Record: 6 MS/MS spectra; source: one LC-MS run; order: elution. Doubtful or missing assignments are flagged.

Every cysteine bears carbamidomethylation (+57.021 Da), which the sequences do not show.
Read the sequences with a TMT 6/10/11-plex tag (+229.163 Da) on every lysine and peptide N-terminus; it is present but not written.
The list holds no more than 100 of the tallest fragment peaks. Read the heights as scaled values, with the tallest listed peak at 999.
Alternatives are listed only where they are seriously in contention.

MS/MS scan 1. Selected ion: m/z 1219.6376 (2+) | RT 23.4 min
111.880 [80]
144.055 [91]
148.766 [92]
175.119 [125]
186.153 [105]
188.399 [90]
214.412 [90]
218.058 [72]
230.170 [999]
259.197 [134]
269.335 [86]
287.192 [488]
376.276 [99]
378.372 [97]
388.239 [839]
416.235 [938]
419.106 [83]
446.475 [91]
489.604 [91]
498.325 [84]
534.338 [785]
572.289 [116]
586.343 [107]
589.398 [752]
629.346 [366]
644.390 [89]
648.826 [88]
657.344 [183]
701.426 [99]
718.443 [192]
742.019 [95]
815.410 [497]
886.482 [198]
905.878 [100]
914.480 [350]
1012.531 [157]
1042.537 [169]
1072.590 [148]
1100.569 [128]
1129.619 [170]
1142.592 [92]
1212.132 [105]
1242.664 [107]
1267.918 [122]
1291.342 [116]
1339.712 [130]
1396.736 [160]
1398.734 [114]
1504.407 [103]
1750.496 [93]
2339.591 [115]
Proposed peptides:
#1 GEP(ox)GATGVQGPP(ox)GPAGEEGKR, 0.70
#2 something unlisted, 0.30
Annotated peaks: 175.12 [y1] | 230.17 [intact tag] | 259.20 [a1] | 287.19 [b1] | 388.24 [a2] | 416.24 [b2] | 589.40 [y3] | 629.35 [a5] | 657.34 [b5] | 718.44 [y4] | 815.41 [b7] | 886.48 [a8] | 914.48 [b8] | 1042.54 [b9] | 1072.59 [y8] | 1129.62 [y9] | 1242.66 [y10] | 1339.71 [y11] | 1396.74 [y12]

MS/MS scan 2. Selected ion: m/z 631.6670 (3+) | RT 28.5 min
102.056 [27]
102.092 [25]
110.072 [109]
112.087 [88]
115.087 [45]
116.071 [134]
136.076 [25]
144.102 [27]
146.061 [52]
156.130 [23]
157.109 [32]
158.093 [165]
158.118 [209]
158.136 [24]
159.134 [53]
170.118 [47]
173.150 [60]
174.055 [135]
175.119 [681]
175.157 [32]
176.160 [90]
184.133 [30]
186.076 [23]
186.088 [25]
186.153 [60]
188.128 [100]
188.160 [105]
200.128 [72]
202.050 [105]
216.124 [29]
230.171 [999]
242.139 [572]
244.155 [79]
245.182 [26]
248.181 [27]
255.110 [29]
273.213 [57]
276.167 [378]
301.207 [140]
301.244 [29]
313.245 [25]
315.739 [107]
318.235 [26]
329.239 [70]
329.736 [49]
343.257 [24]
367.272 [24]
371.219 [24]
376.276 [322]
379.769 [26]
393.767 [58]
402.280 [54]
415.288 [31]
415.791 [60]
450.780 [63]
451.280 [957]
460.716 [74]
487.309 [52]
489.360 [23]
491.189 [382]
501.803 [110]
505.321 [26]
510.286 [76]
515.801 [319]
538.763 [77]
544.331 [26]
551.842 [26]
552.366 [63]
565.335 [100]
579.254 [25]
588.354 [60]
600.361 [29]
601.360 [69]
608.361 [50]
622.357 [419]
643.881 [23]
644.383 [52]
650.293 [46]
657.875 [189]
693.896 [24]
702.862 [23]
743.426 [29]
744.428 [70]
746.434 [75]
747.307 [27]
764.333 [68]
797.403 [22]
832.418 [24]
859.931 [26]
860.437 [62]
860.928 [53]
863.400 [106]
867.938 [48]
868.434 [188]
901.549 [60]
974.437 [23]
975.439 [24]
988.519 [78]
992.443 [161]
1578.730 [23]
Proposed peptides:
#1 AKQDEVNAAW(diox)DR, 0.85
#2 something unlisted, 0.15
Annotated peaks: 102.06 [imm E] | 112.09 [imm R-NH3] | 157.11 [y1-H2O] | 158.09 [y1-NH3] | 175.12 [y1] | 230.17 [intact tag] | 273.21 [a1] | 301.21 [b1] | 329.74 [b2^2] | 393.77 [b3^2] | 451.28 [b4^2] | 491.19 [y3-NH3] | 515.80 [b5^2] | 565.34 [b6^2] | 579.25 [y4] | 622.36 [b7^2] | 650.29 [y5] | 657.88 [b8^2] | 747.31 [y6-NH3] | 764.33 [y6] | 863.40 [y7] | 901.55 [b4] | 974.44 [y8-H2O] | 975.44 [y8-H2O M+1] | 992.44 [y8]

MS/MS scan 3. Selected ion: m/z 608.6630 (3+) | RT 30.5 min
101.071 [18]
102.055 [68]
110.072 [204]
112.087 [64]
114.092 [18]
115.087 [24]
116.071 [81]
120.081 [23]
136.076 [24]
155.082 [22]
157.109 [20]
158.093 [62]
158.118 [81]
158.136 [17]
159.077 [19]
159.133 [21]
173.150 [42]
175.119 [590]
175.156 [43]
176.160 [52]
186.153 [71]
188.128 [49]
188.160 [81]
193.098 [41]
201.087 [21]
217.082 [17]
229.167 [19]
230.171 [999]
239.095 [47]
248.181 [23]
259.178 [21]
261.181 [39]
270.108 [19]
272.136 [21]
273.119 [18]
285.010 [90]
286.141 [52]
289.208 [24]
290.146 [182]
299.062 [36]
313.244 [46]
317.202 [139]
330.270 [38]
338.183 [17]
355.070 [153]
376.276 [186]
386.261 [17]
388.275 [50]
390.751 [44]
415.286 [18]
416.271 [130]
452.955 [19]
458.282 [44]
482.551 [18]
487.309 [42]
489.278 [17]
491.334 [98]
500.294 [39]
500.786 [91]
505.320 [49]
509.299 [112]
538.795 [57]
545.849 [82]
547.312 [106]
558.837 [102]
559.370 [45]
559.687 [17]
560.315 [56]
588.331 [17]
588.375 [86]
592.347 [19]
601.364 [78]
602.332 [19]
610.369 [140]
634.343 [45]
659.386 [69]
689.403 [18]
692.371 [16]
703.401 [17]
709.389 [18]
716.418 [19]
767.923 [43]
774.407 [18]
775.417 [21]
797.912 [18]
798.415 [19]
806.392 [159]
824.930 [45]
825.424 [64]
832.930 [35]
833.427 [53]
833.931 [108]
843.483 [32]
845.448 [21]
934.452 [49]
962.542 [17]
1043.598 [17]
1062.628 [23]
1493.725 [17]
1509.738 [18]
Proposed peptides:
#1 SVMSGDQLKEDR selected as M+1, 0.99
Annotated peaks: 101.07 [imm Q] | 102.06 [imm E] | 112.09 [imm R-NH3] | 157.11 [y1-H2O] | 158.09 [y1-NH3] | 175.12 [y1] | 230.17 [intact tag] | 272.14 [y2-H2O] | 273.12 [y2-NH3] | 289.21 [a1] | 290.15 [y2] | 317.20 [b1] | 388.28 [a2] | 416.27 [b2] | 500.29 [y6-H2O^2] | 500.79 [y6-NH3^2] | 509.30 [y6^2] | 547.31 [b3] | 602.33 [parent-H2O^3] | 634.34 [b4] | 806.39 [b6] | 824.93 [b11^2] | 934.45 [b7]

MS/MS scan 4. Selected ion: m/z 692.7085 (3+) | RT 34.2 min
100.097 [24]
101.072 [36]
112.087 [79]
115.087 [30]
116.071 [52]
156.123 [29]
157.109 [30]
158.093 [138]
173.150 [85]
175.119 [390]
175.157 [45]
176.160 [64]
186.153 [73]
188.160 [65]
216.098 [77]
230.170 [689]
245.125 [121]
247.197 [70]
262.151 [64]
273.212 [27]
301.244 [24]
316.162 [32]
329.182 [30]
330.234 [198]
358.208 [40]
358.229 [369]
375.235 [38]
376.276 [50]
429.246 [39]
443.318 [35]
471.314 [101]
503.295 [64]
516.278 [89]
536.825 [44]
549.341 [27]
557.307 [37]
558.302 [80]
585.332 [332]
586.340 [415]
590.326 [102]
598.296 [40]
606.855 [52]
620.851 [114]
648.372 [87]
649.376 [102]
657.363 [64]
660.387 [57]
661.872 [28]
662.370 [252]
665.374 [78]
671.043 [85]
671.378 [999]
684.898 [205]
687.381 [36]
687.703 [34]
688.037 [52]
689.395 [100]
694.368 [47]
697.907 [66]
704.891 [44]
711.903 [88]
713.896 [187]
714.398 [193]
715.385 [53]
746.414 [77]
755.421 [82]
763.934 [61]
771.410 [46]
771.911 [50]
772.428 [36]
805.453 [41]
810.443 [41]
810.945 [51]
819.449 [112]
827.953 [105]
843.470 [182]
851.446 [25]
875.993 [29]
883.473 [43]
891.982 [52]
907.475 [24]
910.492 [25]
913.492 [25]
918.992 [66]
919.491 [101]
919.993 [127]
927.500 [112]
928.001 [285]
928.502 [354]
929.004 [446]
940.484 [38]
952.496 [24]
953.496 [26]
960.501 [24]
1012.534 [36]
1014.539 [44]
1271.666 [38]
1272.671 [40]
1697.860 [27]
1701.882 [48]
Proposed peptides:
#1 QLDEKD(-h2o)AM(ox)VSQLSR, 0.90
Annotated peaks: 101.07 [imm Q] | 112.09 [imm R-NH3] | 157.11 [y1-H2O] | 158.09 [y1-NH3] | 175.12 [y1] | 230.17 [intact tag] | 245.13 [y2-NH3] | 262.15 [y2] | 329.18 [internal SQL] | 330.23 [a1] | 358.21 [y3-NH3] | 358.23 [b1] | 375.24 [y3] | 443.32 [a2] | 471.31 [b2] | 503.30 [y4] | 536.83 [b5^2] | 585.33 [b6^2] | 586.34 [b3] | 590.33 [y5] | 620.85 [b7^2] | 671.38 [y6-H2O] | 689.40 [y6] | 694.37 [b8^2] | 715.39 [b4] | 772.43 [y7-CH4SO] | 843.47 [y8-CH4SO] | 851.45 [b11^2] | 907.48 [y8] | 940.48 [y9-CH4SO] | 1701.88 [b11]

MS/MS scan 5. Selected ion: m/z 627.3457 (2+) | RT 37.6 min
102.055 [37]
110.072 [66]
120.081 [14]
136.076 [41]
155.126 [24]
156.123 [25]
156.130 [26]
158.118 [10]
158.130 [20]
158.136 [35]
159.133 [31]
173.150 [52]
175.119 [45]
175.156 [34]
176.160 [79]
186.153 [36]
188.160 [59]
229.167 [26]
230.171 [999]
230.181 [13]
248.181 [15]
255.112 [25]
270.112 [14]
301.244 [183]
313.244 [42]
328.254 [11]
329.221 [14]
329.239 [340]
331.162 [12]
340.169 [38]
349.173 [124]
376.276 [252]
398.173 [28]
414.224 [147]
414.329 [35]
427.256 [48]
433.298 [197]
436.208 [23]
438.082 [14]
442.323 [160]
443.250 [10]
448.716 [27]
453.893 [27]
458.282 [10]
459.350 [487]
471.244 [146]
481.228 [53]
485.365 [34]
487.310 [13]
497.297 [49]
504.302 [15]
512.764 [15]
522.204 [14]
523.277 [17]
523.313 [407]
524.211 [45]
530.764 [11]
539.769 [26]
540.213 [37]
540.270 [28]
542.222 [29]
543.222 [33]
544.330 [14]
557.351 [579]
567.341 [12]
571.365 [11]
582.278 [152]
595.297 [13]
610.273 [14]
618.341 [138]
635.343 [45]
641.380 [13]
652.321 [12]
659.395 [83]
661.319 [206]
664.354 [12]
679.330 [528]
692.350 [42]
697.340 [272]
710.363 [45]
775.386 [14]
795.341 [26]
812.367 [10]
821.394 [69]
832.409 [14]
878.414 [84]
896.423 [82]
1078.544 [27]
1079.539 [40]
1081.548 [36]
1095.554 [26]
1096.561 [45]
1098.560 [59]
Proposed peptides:
#1 VLDPEGK + a calcium ion in place of two protons (+37.947 Da) (site open), 0.90
Annotated peaks: 102.06 [imm E] | 230.17 [intact tag] | 301.24 [a1] | 329.24 [b1] | 376.28 [y1] | 398.17 [y5-NH3^2] | 414.33 [a2] | 433.30 [y2] | 442.32 [b2] | 544.33 [y3-H2O] | 595.30 [b3] | 618.34 [parent-H2O^2] | 641.38 [y4-H2O] | 659.40 [y4] | 664.35 [a4] | 692.35 [b4] | 795.34 [y5-NH3] | 812.37 [y5] | 821.39 [b5] | 878.41 [b6]

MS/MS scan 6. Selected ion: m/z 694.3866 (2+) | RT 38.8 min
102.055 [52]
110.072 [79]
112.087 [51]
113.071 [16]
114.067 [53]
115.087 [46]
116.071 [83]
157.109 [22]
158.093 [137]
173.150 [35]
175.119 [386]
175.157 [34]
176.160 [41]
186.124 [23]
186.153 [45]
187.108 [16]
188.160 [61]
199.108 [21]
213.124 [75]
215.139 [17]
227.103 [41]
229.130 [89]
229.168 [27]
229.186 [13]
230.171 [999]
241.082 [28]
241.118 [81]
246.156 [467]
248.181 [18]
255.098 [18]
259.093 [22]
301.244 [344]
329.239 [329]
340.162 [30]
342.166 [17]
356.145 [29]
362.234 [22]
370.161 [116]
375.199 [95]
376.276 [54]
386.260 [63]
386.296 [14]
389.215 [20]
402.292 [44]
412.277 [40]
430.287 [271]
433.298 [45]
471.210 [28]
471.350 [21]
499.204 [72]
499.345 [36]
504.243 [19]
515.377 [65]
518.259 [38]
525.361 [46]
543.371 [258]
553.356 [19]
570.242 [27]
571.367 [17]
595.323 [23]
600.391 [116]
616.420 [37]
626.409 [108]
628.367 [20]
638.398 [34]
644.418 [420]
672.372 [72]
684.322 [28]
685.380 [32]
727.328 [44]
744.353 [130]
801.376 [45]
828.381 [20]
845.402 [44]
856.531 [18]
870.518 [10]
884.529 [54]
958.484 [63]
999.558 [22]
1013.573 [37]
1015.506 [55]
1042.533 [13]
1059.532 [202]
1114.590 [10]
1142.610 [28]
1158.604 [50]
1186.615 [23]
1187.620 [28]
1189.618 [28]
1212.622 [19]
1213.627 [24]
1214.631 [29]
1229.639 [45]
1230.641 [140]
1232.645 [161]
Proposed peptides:
#1 VTLTPE(me)EEAR, 0.55
#2 VTLTPEE(me)EAR, 0.20
#3 VTLTPEEE(me)AR, 0.10
The site of the modification is ambiguous.
Annotated peaks for the first candidate: 102.06 [imm E] | 112.09 [imm R-NH3] | 157.11 [y1-H2O] | 158.09 [y1-NH3] | 175.12 [y1] | 199.11 [internal TP] | 213.12 [internal PE(me)-CO] | 215.14 [internal TL] | 229.13 [y2-NH3] | 230.17 [intact tag] | 241.08 [internal EE-H2O] | 241.12 [internal PE(me)] | 246.16 [y2] | 259.09 [internal EE] | 301.24 [a1] | 329.24 [b1] | 342.17 [internal TPE(me)] | 370.16 [internal PE(me)E] | 375.20 [y3] | 402.29 [a2] | 412.28 [b2-H2O] | 430.29 [b2] | 471.21 [internal TPE(me)E] | 499.20 [internal PE(me)EE] | 504.24 [y4] | 515.38 [a3] | 525.36 [b3-H2O] | 543.37 [b3] | 570.24 [internal PE(me)EEA] | 616.42 [a4] | 626.41 [b4-H2O] | 644.42 [b4] | 685.38 [parent-H2O^2] | 727.33 [y6-NH3] | 744.35 [y6] | 828.38 [y7-NH3] | 845.40 [y7] | 856.53 [a6] | 884.53 [b6] | 958.48 [y8] | 1013.57 [b7] | 1059.53 [y9] | 1142.61 [b8]

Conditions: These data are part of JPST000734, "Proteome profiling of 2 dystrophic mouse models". The origin of the sample is Mus musculus. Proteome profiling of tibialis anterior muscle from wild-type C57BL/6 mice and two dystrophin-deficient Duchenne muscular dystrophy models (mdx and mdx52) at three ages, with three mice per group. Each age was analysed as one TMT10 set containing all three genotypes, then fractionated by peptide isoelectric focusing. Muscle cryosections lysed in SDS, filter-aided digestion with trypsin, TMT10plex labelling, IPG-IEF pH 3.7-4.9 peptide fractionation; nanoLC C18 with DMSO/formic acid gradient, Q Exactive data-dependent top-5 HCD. Sample details: strain: C57BL/6 background; material: tibialis anterior muscle; health: mixed: healthy and Duchenne muscular dystrophy models; time: 16 weeks of age; multiplexed genotypes: wild type, mdx, mdx52 (3 mice each); fraction: IEF fraction 53. Proteins were cut into peptides with trypsin. Fragment spectra were generated by HCD and measured on Q Exactive.